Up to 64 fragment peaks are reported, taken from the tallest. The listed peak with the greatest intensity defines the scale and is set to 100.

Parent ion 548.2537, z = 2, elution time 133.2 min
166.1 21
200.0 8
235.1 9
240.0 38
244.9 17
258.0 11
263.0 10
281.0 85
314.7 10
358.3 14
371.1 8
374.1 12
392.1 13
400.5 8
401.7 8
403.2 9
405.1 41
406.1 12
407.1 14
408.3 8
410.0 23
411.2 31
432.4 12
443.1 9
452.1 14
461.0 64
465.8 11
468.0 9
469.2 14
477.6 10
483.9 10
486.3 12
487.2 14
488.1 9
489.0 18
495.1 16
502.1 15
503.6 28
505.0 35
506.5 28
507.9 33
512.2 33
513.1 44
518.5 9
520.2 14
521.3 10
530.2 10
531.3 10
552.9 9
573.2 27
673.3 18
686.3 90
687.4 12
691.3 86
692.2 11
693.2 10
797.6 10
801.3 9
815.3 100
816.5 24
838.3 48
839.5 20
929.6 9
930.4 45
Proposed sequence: (+42.01)-SQFPALEDF, 99%
Mods: acetylation on the N-terminus
Elemental formula: C51H70N10O17
Mass error: +0.7 ppm
Bond coverage: 7 of 8
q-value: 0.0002
Protein: Clathrin light chain (clc1, Q9USP6)
Protein's organism: Schizosaccharomyces pombe
Measured neutral mass: 1094.493 Da
Order taken from the database: S1-Q2
Peaks accounted for:
166.1 21 y1
200.0 8 none
235.1 9 none
240.0 38 b2-H2O
244.9 17 none
258.0 11 b2
263.0 10 y2-H2O
281.0 85 y2
314.7 10 none
358.3 14 none
371.1 8 none
374.1 12 none
392.1 13 y3-H2O
400.5 8 none
401.7 8 none
403.2 9 none
405.1 41 b3
406.1 12 b3 isotope
407.1 14 none
408.3 8 none
410.0 23 y3
411.2 31 none
432.4 12 none
443.1 9 none
452.1 14 none
461.0 64 none
465.8 11 none
468.0 9 none
469.2 14 none
477.6 10 none
483.9 10 none
486.3 12 none
487.2 14 none
488.1 9 none
489.0 18 none
495.1 16 none
502.1 15 b4
503.6 28 none
505.0 35 none
506.5 28 none
507.9 33 none
512.2 33 none
513.1 44 none
518.5 9 none
520.2 14 none
521.3 10 none
530.2 10 none
531.3 10 none
552.9 9 none
573.2 27 b5
673.3 18 y6-H2O
686.3 90 b6
687.4 12 b6 isotope
691.3 86 y6
692.2 11 y6 isotope
693.2 10 none
797.6 10 none
801.3 9 none
815.3 100 b7
816.5 24 b7 isotope
838.3 48 y7
839.5 20 y7 isotope
929.6 9 none
930.4 45 b8

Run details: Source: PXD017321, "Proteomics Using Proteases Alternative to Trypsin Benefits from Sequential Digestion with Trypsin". Origin (species): Schizosaccharomyces pombe OY26. Sample details: strain: oy26; material: whole cell lysate; extract: in-gel digest with AspN. The proteins had been digested by Asp-N. Instrument: LTQ Orbitrap Elite, CID. Fragment masses are of low resolution, good to about 0.5 m/z.